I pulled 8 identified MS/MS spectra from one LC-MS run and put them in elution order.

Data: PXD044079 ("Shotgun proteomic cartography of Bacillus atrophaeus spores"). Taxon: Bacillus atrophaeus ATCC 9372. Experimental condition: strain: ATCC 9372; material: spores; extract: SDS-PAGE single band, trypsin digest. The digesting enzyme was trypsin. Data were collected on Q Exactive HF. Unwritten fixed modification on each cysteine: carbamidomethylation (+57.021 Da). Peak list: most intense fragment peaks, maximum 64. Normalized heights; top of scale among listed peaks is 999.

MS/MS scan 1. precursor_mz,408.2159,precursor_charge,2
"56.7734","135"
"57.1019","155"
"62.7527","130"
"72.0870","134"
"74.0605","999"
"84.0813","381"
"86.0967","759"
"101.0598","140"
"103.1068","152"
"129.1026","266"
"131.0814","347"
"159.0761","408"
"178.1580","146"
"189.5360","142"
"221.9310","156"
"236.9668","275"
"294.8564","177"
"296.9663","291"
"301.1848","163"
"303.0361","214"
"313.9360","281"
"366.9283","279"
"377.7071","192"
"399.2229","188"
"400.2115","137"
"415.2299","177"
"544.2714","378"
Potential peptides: {"TGLENGPK": "99%"}
Explained intensity: 54%
Backbone bonds with an ion: 4 of 7
Neutral mass: 814.417 Da
Assignments: 74.0605 is a1 | 86.0967 is Imm-L/I | 159.0761 is b2 | 84.0813 is Imm-K-NH3 | 544.2714 is y5 | 131.0814 is a2 | 129.1026 is y1-H2O | 415.2299 is y4 | 301.1848 is y3

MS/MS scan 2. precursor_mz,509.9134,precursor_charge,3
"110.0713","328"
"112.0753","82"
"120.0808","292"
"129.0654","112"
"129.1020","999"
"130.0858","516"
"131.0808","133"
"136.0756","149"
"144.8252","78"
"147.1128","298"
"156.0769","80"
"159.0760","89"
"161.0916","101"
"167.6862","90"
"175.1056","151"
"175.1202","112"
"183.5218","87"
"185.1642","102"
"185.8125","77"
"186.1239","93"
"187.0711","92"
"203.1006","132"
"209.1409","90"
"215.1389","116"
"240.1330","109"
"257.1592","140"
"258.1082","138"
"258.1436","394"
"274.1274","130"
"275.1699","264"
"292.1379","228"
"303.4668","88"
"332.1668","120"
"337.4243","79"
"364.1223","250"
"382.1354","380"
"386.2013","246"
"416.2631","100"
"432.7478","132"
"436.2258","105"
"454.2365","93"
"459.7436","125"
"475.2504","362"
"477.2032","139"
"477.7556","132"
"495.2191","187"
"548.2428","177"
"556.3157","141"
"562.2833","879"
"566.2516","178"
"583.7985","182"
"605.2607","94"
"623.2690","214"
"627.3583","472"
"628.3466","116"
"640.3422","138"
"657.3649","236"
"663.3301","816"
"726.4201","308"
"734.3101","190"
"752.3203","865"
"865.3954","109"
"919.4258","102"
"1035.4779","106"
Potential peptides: {"EDHIAGEITSAEQK": "99%"}
Explained intensity: 64%
Backbone bonds with an ion: 9 of 13
Neutral mass: 1526.718 Da
Assignments: 129.1020 is y1-H2O | 562.2833 is y5 | 752.3203 is b7 | 663.3301 is y6 | 130.0858 is y1-NH3 | 258.1436 is y2-NH3 | 382.1354 is b3 | 475.2504 is y4 | 110.0713 is Imm-H | 147.1128 is y1 | 275.1699 is y2 | 364.1223 is b3-H2O | 386.2013 is y3-H2O | 734.3101 is b7-H2O | 495.2191 is b4 | 566.2516 is b5 | 548.2428 is b5-H2O | 257.1592 is y2-H2O | 477.2032 is b4-H2O | 258.1082 is int(EQ) | 131.0808 is int(SA-CO) | 332.1668 is y6 2+ | 215.1389 is int(IT) | 129.0654 is int(AG) | 865.3954 is b8 | 1035.4779 is b10-H2O | 605.2607 is b6-H2O | 187.0711 is int(GE) | 159.0760 is int(SA)

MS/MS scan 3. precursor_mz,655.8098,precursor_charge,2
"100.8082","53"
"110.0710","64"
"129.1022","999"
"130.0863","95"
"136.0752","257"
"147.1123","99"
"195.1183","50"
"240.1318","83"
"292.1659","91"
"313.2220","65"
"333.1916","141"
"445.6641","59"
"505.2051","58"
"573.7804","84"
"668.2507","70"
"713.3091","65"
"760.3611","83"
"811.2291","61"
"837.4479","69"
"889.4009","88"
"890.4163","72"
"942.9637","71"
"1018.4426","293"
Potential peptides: {"YKEEYYTWK with an M+1 precursor": "90%"}
Explained intensity: 75%
Backbone bonds with an ion: 7 of 8
Neutral mass: 1309.605 Da (M+1 peak)
Assignments: 129.1022 is y1-H2O | 1018.4426 is y7 | 136.0752 is Imm-Y | 333.1916 is y2 | 147.1123 is y1 | 130.0863 is y1-NH3 | 292.1659 is b2 | 889.4009 is y6 | 573.7804 is y8 2+ | 760.3611 is y5 | 713.3091 is b5

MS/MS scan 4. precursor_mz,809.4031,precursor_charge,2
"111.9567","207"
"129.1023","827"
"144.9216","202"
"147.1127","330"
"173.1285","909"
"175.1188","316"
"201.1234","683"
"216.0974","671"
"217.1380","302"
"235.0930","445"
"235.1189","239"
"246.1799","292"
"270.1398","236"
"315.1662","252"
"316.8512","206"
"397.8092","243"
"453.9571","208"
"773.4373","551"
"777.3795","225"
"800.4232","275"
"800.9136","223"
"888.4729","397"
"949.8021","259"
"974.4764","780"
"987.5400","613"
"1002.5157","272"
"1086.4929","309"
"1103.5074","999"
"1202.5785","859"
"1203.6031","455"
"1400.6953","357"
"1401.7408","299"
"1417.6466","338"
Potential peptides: {"SISQVEENDQLEVK": "90%"}
Explained intensity: 47%
Backbone bonds with an ion: 6 of 13
Neutral mass: 1616.792 Da
Assignments: 1103.5074 is y9 | 173.1285 is a2 | 1202.5785 is y10 | 129.1023 is y1-H2O | 974.4764 is y8 | 201.1234 is b2 | 147.1127 is y1 | 1086.4929 is y9-NH3 | 246.1799 is y2 | 315.1662 is int(SQV) | 270.1398 is b3-H2O

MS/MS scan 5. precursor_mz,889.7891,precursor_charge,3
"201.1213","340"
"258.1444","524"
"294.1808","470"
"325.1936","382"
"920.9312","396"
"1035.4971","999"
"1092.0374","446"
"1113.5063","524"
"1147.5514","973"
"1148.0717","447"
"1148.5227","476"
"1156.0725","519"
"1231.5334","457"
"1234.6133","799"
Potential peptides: {"TVGVQLGSIQEEKGKELSPDYDFK": "90%"}
Explained intensity: 62%
Backbone bonds with an ion: 7 of 23
Neutral mass: 2666.345 Da
Assignments: 1035.4971 is y18 2+ | 1147.5514 is y20-NH3 2+ | 1113.5063 is y9 | 258.1444 is b3 | 1156.0725 is y20 2+ | 294.1808 is y2 | 1092.0374 is y19 2+ | 201.1213 is b2

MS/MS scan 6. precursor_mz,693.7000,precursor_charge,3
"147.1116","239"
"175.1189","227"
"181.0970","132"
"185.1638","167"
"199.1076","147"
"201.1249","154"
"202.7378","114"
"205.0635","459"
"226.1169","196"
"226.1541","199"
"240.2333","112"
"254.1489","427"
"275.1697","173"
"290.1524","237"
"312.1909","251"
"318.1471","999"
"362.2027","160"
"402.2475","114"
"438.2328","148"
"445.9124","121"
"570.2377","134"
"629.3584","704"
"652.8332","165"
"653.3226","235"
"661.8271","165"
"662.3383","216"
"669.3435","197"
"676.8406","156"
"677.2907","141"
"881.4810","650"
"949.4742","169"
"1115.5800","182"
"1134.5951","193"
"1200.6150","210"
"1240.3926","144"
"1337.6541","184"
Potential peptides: {"M[+15.9949]GIPTIIHEQNSLPGITNK": "90%"}
Explained intensity: 60%
Backbone bonds with an ion: 8 of 18
Neutral mass: 2078.078 Da
Assignments: 318.1471 is b3 | 629.3584 is y6 | 881.4810 is y16 2+ | 205.0635 is b2 | 254.1489 is b3-CH4SO | 312.1909 is int(IPT) | 147.1116 is y1 | 290.1524 is a3 | 1200.6150 is y11 | 669.3435 is y12 2+ | 1337.6541 is b12 | 362.2027 is y3 | 201.1249 is int(SL) | 199.1076 is int(PT) | 181.0970 is int(PT-H2O)

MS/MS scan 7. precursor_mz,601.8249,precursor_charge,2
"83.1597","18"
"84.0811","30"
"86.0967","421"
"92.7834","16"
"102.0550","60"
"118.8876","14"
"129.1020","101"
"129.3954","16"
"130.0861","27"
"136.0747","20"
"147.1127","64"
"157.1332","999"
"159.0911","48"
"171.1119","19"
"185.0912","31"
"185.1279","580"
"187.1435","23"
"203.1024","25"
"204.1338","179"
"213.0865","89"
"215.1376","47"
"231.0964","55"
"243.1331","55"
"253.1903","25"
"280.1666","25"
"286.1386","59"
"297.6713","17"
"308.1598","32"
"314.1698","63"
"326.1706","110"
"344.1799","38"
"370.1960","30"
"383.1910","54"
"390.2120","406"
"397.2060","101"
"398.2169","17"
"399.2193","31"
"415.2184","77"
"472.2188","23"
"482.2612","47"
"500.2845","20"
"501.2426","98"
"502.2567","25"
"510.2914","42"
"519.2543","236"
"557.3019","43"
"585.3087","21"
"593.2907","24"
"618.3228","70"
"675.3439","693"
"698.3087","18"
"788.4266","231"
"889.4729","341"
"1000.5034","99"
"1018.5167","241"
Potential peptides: {"ALETLGVEWGK": "99%"}
Explained intensity: 93%
Backbone bonds with an ion: 9 of 10
Neutral mass: 1201.635 Da
Assignments: 157.1332 is a2 | 675.3439 is y6 | 185.1279 is b2 | 86.0967 is Imm-L/I | 390.2120 is y3 | 889.4729 is y8 | 1018.5167 is y9 | 519.2543 is y4 | 788.4266 is y7 | 204.1338 is y2 | 326.1706 is int(LET-H2O) | 129.1020 is y1-H2O | 397.2060 is b4-H2O | 1000.5034 is y9-H2O | 501.2426 is y4-H2O | 213.0865 is int(ET-H2O) | 415.2184 is b4 | 618.3228 is y5 | 147.1127 is y1 | 314.1698 is b3 | 102.0550 is Imm-E | 286.1386 is int(GVE) | 231.0964 is int(ET) | 243.1331 is int(LE) | 159.0911 is Imm-W | 215.1376 is int(TL) | 557.3019 is y10-H2O 2+ | 510.2914 is b5-H2O | 344.1799 is int(LET) | 399.2193 is int(LGVE) | 84.0811 is Imm-K-NH3 | 130.0861 is y1-NH3 | 203.1024 is int(ET-CO) | 187.1435 is int(TL-CO) | 472.2188 is int(GVEW) | 171.1119 is int(LG)

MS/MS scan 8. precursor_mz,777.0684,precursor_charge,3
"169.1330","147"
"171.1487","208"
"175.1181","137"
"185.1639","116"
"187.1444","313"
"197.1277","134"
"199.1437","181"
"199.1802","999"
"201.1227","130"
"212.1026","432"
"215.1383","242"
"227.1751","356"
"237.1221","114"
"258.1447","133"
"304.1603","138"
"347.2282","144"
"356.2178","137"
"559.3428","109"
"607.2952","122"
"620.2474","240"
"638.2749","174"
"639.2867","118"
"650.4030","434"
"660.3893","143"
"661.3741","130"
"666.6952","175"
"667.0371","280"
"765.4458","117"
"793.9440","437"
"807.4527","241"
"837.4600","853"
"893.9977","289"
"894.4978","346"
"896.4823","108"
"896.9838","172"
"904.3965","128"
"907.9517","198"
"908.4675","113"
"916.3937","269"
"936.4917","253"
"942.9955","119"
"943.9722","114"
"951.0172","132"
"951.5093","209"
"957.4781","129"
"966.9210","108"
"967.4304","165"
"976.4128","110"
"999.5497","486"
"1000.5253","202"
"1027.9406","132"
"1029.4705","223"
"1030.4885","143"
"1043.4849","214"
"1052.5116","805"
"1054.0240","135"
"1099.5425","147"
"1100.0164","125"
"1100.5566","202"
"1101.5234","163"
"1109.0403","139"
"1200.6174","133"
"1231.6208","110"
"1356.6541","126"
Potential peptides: {"ESDPNLSGDDVREGLTAIISIK": "90%"}
Explained intensity: 27%
Backbone bonds with an ion: 8 of 21
Neutral mass: 2328.183 Da
Assignments: 837.4600 is y16 2+ | 999.5497 is y19 2+ | 793.9440 is y15 2+ | 650.4030 is y12 2+ | 894.4978 is y17 2+ M+1 | 893.9977 is y17 2+ | 1100.5566 is y21 2+ | 666.6952 is y19 3+ | 638.2749 is b6-H2O | 347.2282 is y3 | 258.1447 is int(LSG) | 951.0172 is y18 2+
Likely interfering peptide: LLSSDERESITYEFTGLLEK, 3+, precursor 777.40. Ions: 227.1751 is b2 | 559.3428 is y5 | 660.3893 is y6 | 1200.6174 is y10 | 1231.6208 is b11